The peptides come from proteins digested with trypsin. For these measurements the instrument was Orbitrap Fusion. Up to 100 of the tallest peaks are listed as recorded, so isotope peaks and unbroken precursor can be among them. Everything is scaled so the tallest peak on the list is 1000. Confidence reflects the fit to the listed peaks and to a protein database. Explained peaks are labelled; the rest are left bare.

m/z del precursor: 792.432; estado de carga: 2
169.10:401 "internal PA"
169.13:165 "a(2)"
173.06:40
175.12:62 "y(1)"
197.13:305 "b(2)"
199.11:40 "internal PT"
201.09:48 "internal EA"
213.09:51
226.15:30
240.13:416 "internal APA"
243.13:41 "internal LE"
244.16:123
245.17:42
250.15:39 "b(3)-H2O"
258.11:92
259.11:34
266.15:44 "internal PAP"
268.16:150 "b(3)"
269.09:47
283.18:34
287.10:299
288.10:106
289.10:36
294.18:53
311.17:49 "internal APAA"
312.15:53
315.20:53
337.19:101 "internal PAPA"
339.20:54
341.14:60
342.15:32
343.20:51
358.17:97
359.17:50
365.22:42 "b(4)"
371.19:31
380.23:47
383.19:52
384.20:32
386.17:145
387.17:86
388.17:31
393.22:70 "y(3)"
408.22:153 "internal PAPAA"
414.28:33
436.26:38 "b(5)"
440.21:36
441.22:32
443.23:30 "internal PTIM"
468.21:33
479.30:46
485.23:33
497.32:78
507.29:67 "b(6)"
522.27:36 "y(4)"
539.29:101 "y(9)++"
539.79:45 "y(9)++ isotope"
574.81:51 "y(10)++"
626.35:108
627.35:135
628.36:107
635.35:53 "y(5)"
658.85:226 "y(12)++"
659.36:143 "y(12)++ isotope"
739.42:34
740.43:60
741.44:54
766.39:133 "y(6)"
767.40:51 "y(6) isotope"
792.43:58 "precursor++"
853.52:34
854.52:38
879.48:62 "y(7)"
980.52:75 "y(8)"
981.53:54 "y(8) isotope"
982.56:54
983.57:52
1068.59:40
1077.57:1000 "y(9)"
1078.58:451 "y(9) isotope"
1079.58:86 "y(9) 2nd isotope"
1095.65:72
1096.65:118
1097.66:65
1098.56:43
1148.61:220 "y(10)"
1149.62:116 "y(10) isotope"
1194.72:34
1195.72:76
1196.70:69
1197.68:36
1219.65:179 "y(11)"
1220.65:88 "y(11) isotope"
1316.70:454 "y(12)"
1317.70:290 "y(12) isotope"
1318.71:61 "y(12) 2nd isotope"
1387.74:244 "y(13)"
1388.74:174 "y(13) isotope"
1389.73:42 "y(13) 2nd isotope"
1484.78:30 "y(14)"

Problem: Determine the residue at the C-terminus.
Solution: R, that is, arginine.

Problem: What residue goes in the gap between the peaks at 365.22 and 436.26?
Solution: The step is 71.04; alanine (A) has residue mass 71.04 and matches it.

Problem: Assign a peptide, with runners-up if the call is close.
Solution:
#1 VPAPAAPTIMLEAFR - 99%

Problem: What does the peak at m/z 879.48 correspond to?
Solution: The ion y(7) accounts for m/z 879.48: the last 7 residues (IMLEAFR), charge 1+.

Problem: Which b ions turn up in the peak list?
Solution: b2, b3, b4, b5 and b6.

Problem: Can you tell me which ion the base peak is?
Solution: The ion y(9) gives the peak at m/z 1077.57; it corresponds to the last 9 residues (PTIMLEAFR), charge 1+.